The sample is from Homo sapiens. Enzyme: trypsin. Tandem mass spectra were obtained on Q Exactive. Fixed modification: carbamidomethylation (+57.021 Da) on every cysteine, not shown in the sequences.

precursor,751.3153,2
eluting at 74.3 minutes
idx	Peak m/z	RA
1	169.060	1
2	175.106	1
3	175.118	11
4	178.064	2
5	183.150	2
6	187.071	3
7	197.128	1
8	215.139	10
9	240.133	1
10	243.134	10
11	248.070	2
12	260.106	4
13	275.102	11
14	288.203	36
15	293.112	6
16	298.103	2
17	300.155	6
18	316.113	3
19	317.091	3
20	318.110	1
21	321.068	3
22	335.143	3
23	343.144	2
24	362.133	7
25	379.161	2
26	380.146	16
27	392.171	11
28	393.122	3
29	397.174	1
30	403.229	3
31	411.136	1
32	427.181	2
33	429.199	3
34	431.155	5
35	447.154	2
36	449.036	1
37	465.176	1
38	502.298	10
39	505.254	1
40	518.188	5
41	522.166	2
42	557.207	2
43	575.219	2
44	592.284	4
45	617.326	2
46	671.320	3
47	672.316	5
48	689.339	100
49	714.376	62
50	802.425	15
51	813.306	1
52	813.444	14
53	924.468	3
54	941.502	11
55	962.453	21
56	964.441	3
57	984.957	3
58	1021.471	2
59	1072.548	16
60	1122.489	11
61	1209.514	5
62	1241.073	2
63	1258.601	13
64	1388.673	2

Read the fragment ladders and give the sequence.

Converting the precursor at m/z 751.3153 (2+) to neutral mass gives 1500.616 Da.

y series, read from the C-terminus, starting from water plus a proton (19.018):
y1 175.118: +156.100 = R
y3 392.171: +217.053 = a gap (could be C(+57.02) + G, in either order)
y4 505.254: +113.083 = L/I
y5 592.284: +87.030 = S
y6 689.339: +97.055 = P
y7 802.425: +113.086 = L/I
y8 962.453: +160.028 = C(+57.02)
y9 1122.489: +160.036 = C(+57.02)
y10 1209.514: +87.025 = S
Gap between the last y ion and the whole peptide (MH+): 292.11 = a gap (could be E + Y, in either order)

b series from the N-terminal end, starting value H+ (1.007):
b2 293.112: +292.105 = a gap (could be E + Y, in either order)
b3 380.146: +87.034 = S

Together the steps give [292.105]SCCLPSL[217.053]R, with each open stretch written as its mass. Mass does not tell L from I, so L stands for either.

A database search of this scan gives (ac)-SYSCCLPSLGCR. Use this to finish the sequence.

(ac)-SY weighs 292.106, for the gap of 292.105.
GC(cam) weighs 217.052, for the gap of 217.053.
Calculated mass 1500.616 Da; observed 1500.616 Da.

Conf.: firm
Assigned peaks:
175.118 → y1 +R
392.171 → y3 +GC
505.254 → y4 +L
592.284 → y5 +S
689.339 → y6 +P
802.425 → y7 +L
962.453 → y8 +C
1122.489 → y9 +C
1209.514 → y10 +S
293.112 → b2 +(ac)-SY
380.146 → b3 +S
672.316 → y6-NH3
275.102 → b2-H2O
362.133 → b3-H2O
522.166 → b4-H2O
248.070 → int SC
321.068 → int CC
393.122 → int YSC-H2O
411.136 → int YSC
Apparently also in the isolation window: IEGEMQVPDVDIR, 2+, precursor 750.87. Ions: b2 243.134, y2 288.203, b3 300.155, y3 403.229, b4 429.199, y4 502.298, y5 617.326, y6 714.376, y7 813.444, y8 941.502, y9 1072.548, y11 1258.601